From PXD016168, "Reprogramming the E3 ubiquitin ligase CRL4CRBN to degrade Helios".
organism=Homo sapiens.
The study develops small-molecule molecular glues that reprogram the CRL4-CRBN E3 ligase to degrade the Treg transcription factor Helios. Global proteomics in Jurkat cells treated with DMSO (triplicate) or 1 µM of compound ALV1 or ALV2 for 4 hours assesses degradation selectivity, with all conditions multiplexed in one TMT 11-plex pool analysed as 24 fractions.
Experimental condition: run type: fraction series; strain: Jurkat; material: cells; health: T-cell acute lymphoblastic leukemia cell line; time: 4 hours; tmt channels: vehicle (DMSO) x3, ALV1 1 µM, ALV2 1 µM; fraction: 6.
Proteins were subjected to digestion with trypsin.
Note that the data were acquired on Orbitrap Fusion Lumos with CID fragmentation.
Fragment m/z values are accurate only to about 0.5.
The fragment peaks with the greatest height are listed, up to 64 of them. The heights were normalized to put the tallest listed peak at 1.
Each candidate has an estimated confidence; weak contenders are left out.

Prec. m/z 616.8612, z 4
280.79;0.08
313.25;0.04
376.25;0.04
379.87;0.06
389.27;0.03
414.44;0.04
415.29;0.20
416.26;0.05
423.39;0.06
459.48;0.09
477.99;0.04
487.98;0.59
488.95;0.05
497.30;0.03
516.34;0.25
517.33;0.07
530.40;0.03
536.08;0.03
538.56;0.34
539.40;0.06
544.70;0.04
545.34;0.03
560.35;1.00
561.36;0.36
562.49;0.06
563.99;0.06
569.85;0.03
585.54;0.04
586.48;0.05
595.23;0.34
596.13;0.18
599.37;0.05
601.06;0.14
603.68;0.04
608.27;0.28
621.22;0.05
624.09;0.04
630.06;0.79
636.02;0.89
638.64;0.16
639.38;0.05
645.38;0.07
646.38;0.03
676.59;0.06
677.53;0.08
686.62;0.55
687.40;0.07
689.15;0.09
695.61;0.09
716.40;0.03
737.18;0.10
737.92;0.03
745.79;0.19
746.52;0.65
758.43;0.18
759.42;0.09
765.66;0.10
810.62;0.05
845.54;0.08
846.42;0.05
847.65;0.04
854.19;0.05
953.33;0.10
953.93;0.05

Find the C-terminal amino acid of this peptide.
K, that is, lysine.

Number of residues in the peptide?
17 residues.

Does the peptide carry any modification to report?
Reportable modification: yes; a TMT 6/10/11-plex tag on the N-terminus, a TMT 6/10/11-plex tag on K14 and a TMT 6/10/11-plex tag on K17.

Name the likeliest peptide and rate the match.
(tmt)-SSQLLSQDTSLTGK(tmt)PSK(tmt)
Probability: 0.99

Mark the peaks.
y(3) at 560.35, y(3)^2 at 280.79, y(4)^2 at 459.48, y(5)^2 at 487.98, y(6)^2 at 538.56, y(8)^2 at 638.64, y(9)^2 at 689.15, y(10)^2 at 746.52, y(11)^2 at 810.62, y(12)^2 at 854.19, b(4) at 645.38, b(5) at 758.43, b(6) at 845.54, b(9)^2 at 595.23, b(11)^2 at 695.61, b(12)^2 at 745.79, b(14)^2 at 953.33, b(11)-18^2 at 686.62, b(13)-18^2 at 765.66, y(3) iso1 at 561.36, b(4) iso1 at 646.38, b(5) iso1 at 759.42, b(6) iso1 at 846.42